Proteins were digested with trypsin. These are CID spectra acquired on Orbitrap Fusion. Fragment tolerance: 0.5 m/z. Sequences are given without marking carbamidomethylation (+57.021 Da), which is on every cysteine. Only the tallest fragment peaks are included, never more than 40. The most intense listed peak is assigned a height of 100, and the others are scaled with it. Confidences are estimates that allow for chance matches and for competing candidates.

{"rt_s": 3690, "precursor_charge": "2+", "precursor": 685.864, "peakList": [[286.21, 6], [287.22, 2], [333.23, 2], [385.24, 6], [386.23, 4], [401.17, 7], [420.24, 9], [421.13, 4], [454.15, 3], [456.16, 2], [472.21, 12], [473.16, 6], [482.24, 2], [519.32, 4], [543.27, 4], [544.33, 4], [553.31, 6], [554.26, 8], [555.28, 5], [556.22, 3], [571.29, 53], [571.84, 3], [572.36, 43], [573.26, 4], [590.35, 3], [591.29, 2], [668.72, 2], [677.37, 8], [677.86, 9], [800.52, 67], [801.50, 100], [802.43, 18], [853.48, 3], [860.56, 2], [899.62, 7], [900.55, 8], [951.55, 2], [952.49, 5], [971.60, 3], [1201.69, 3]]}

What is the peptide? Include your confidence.
* VADDAVPIAVSSAR: very strong

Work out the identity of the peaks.
286.21 = b3, 333.23 = y3, 401.17 = b4, 420.24 = y4, 454.15 = b5-H2O, 472.21 = b5, 519.32 = y5, 543.27 = a6, 553.31 = b6-H2O, 554.26 = b6-NH3, 571.29 = b6, 590.35 = y6, 800.52 = y8, 899.62 = y9, 951.55 = b10, 952.49 = y10-H2O

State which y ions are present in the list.
y3, y4, y5, y6, y8 and y9.

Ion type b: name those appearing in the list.
b3, b4, b5, b6 and b10.

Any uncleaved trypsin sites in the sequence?
No.

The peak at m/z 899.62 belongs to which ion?
The peak at m/z 899.62 is assigned to y9, which represents the last 9 residues (VPIAVSSAR), charge 1+.